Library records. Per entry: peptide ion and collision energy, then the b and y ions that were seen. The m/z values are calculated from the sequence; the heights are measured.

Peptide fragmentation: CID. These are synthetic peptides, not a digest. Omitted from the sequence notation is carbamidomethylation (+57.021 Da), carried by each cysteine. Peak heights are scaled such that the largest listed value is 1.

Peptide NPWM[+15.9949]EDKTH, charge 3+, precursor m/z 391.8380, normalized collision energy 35
481.705 Th, 1.00 "y7(2+)"
530.232 Th, 0.62 "y8(2+)"
250.627 Th, 0.31 "y4(2+)"
156.077 Th, 0.12 "y1"
509.719 Th, 0.12 "b8(2+)"
212.103 Th, 0.06 "b2"
500.246 Th, 0.06 "y4"

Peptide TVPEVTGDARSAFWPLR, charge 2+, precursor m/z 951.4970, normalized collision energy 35
552.309 Th, 1.00 "y9(2+)"
851.439 Th, 0.66 "y15(2+)"
1103.611 Th, 0.50 "y9"
738.391 Th, 0.45 "y13(2+)"
876.473 Th, 0.38 "y7"
1517.738 Th, 0.21 "b14"
1727.875 Th, 0.21 "b16"
789.441 Th, 0.18 "y6"
385.256 Th, 0.12 "y3"
571.335 Th, 0.12 "y4"
718.404 Th, 0.09 "y5"
799.383 Th, 0.09 "b8"
1026.521 Th, 0.09 "b10"
557.280 Th, 0.07 "b11(2+)"
688.857 Th, 0.07 "y12(2+)"
802.913 Th, 0.07 "y14(2+)"
900.973 Th, 0.07 "y16(2+)"
1331.659 Th, 0.07 "b13"
638.333 Th, 0.05 "y11(2+)"
807.899 Th, 0.05 "b15(2+)"
864.441 Th, 0.05 "b16(2+)"
1032.574 Th, 0.05 "y8"
1113.553 Th, 0.05 "b11"
1184.591 Th, 0.05 "b12"
1275.659 Th, 0.05 "y11"
427.219 Th, 0.04 "b4"
516.791 Th, 0.04 "y8(2+)"
526.287 Th, 0.04 "b5"
609.823 Th, 0.04 "y10(2+)"
759.373 Th, 0.04 "b14(2+)"
870.420 Th, 0.04 "b9"
1218.638 Th, 0.04 "y10"
1701.871 Th, 0.04 "y15"
627.335 Th, 0.02 "b6"
684.356 Th, 0.02 "b7"
1376.707 Th, 0.02 "y12"

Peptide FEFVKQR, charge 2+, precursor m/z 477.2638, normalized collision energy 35
677.409 Th, 1.00 "y5"
339.208 Th, 0.96 "y5(2+)"
431.272 Th, 0.64 "y3"
277.118 Th, 0.57 "b2"
530.341 Th, 0.44 "y4"
424.187 Th, 0.25 "b3"
303.178 Th, 0.22 "y2"
403.730 Th, 0.21 "y6(2+)"
175.119 Th, 0.08 "y1"
523.255 Th, 0.06 "b4"
806.452 Th, 0.05 "y6"
779.409 Th, 0.04 "b6"
265.674 Th, 0.02 "y4(2+)"
390.208 Th, 0.02 "b6(2+)"
651.350 Th, 0.01 "b5"

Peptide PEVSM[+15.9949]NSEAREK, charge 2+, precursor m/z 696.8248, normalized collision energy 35
583.777 Th, 1.00 "y10(2+)"
632.336 Th, 0.67 "y5"
1067.479 Th, 0.58 "y9"
503.294 Th, 0.50 "y4"
623.772 Th, 0.42 "b11(2+)"
227.103 Th, 0.33 "b2"
833.411 Th, 0.33 "y7"
326.171 Th, 0.25 "b3"
648.298 Th, 0.25 "y11(2+)"
1166.547 Th, 0.25 "y10"
432.257 Th, 0.17 "y3"
559.251 Th, 0.17 "b10(2+)"
719.368 Th, 0.17 "y6"
890.356 Th, 0.17 "b8"
980.447 Th, 0.17 "y8"
1246.537 Th, 0.08 "b11"

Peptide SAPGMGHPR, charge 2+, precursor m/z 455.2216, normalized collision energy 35
376.187 Th, 1.00 "y7(2+)"
272.172 Th, 0.04 "y2"
466.252 Th, 0.04 "y4"
751.367 Th, 0.04 "y7"
638.271 Th, 0.03 "b7"
444.191 Th, 0.02 "b5"
654.314 Th, 0.02 "y6"
409.231 Th, 0.01 "y3"
597.293 Th, 0.01 "y5"

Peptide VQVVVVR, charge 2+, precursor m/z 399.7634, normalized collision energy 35
571.393 Th, 1.00 "y5"
228.134 Th, 0.54 "b2"
472.324 Th, 0.36 "y4"
327.203 Th, 0.21 "b3"
350.229 Th, 0.08 "y6(2+)"
373.256 Th, 0.08 "y3"
175.119 Th, 0.04 "y1"
274.187 Th, 0.03 "y2"
426.271 Th, 0.03 "b4"
525.340 Th, 0.02 "b5"
624.408 Th, 0.02 "b6"
699.451 Th, 0.02 "y6"

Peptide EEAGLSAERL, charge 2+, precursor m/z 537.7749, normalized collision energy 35
575.315 Th, 1.00 "y5"
488.283 Th, 0.36 "y4"
745.420 Th, 0.15 "y7"
816.457 Th, 0.15 "y8"
417.246 Th, 0.13 "y3"
373.214 Th, 0.12 "y7(2+)"
472.228 Th, 0.12 "b9(2+)"
408.732 Th, 0.10 "y8(2+)"
500.235 Th, 0.10 "b5"
688.399 Th, 0.09 "y6"
288.203 Th, 0.07 "y2"
259.092 Th, 0.04 "b2"
473.254 Th, 0.04 "y9(2+)"
587.267 Th, 0.03 "b6"
658.304 Th, 0.03 "b7"
330.130 Th, 0.02 "b3"
787.347 Th, 0.01 "b8"